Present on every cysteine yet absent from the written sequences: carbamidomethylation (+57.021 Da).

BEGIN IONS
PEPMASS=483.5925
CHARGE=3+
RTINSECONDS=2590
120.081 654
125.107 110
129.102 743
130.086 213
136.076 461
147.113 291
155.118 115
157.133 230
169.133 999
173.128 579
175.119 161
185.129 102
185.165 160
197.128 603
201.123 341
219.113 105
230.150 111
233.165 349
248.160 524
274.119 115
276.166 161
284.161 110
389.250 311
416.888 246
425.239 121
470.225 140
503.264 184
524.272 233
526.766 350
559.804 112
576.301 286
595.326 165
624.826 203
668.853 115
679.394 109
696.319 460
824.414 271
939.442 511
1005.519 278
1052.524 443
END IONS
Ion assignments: internal PV-28 169.133; y1-18 129.102; imm(F) 120.081; internal PV 197.128; a2 173.128; y2 248.160; y8 939.442; y6 696.319; y9 1052.524; y9^2+ 526.766; b2 201.123; y1 147.113; y10^2+ 576.301; y7 824.414; y11^3+ 416.888; y4 524.272; y1-17 130.086; y11^2+ 624.826; y8^2+ 470.225; internal PVID 425.239; y2-18 230.150; internal SPV 284.161
Top hit: LSPVIDKGDFETK
Confidence: 0.99
Modified residues: none
Elemental formula: C65H105N15O22
Theoretical neutral mass: 1447.7559 Da
Matched intensity: 72%
Backbone bonds with an ion: 9 of 12
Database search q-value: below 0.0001
Stretches of unproven order: L1-S2, G8-D9, F10-E11

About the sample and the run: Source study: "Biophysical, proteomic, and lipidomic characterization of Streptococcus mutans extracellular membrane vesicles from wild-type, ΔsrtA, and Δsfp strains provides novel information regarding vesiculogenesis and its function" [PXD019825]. organism=Streptococcus mutans serotype C. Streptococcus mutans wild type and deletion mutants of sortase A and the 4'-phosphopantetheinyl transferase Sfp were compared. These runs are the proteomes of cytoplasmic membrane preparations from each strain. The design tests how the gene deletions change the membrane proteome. Sample details: material: cytoplasmic membrane; medium: Terleckyj defined medium; genotype: wild type. The peptides result from digestion with trypsin. For these measurements the instrument was Q Exactive HF.